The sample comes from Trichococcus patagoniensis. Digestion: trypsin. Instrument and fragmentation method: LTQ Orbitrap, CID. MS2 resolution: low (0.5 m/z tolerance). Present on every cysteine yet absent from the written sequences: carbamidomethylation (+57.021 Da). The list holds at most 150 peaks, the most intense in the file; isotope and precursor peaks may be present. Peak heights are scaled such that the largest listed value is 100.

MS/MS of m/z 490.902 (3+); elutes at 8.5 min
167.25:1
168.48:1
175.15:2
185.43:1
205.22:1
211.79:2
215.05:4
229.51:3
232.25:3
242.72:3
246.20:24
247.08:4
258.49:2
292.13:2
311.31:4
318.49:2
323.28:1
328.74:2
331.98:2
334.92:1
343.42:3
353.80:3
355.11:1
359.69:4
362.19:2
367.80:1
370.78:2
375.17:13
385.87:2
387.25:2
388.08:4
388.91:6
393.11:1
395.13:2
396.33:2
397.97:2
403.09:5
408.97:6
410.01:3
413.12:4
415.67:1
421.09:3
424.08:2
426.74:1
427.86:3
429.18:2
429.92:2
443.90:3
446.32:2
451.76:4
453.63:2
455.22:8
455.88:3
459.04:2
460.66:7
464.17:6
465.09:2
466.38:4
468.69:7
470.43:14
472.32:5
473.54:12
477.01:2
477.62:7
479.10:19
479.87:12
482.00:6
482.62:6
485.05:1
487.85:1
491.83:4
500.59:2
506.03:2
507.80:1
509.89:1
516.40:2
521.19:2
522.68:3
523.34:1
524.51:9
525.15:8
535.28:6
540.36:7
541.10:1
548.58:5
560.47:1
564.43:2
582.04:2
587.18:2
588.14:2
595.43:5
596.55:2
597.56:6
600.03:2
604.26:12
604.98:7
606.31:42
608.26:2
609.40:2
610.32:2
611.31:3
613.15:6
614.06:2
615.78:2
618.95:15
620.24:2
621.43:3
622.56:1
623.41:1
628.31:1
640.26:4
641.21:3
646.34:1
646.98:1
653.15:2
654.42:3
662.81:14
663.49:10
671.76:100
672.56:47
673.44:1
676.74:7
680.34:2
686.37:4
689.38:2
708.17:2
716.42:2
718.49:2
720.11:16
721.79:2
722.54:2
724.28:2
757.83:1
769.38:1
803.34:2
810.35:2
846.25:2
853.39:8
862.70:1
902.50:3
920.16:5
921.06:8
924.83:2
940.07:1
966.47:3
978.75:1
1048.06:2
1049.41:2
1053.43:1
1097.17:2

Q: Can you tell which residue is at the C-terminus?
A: R, that is, arginine.

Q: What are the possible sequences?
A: KMYKEATEDEAR
Confidence: confident

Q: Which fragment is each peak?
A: 246.20 [y2+], 375.17 [y3+], 618.95 [y5+], 720.11 [y6+], 524.51 [y9++], 606.31 [y10++], 671.76 [y11++], 680.34 [b5+], 662.81 [y11-H2O++], 604.26 [b10-H2O++], 395.13 [a3+]

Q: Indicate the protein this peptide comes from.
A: AP2 domain-containing protein (C8U37_11430, A0A2T5IHI1), residues 52 to 63.

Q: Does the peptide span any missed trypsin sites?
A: Yes, 2: after K1 and K4.

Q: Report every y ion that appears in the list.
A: y2, y3, y5, y6, y9, y10 and y11.

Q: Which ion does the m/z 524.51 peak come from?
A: The signal at m/z 524.51 is annotated y9++: the last 9 residues (KEATEDEAR), charge 2+.